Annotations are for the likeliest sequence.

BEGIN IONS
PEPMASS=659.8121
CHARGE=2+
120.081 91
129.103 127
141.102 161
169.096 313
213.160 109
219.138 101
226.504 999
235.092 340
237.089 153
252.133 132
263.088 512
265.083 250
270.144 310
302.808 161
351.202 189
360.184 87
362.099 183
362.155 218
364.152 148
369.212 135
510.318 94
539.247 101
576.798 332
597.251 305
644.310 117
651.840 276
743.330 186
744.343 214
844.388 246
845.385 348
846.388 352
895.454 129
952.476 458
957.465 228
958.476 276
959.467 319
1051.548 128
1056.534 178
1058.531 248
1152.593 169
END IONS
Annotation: {"539.247": "y(5)", "743.330": "y(7) +GF", "844.388": "y(8) +T", "957.465": "y(9) +L", "1056.534": "y(10) +V", "263.088": "b(2) +C[+45.9877]L", "362.155": "b(3) +V", "129.103": "y(1)-H2O", "1152.593": "y(11)-NH3", "576.798": "y(11)-NH3++", "235.092": "a(2)", "120.081": "imm F", "958.476": "y(9) iso1"}
Best match: C[+45.9877]LVLTGFGGYDK
Conf.: highly likely, 90%
Other contenders: nothing close
PTMs: methylthio (MMTS) blocking on C1 | Molecular formula: C59H91N13O17S2 | Monoisotopic mass: 1317.6097 Da | Mass error: -0.1 ppm | Explained intensity: 32% | Bond coverage: 5 of 11 | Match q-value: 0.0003

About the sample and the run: The sample originates from Homo sapiens. Recorded for this sample: strain: HEK293T; material: whole-cell lysate; extract: none (whole-cell digest); pool: Control-PEROXO and HA-PEROXO cells combined, high pH fractionated. The sample was digested using trypsin. Spectra from Q Exactive HF-X.